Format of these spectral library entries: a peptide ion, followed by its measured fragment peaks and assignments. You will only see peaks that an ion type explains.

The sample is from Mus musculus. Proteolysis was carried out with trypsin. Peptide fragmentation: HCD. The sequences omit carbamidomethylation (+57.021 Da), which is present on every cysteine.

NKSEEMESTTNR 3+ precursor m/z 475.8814
175.119(17) (y1)
217.082(8) (internal SE)
226.118(14) (b2-NH3)
346.125(9) (internal SEE)
390.211(34) (y3)
459.220(11) (b4)
491.257(44) (y4)
570.255(11) (b5-H2O)
578.290(100) (y5)
588.264(35) (b5)
689.322(26) (y6-H2O)
707.335(43) (y6)
719.309(14) (b6)
Certainty: 0.98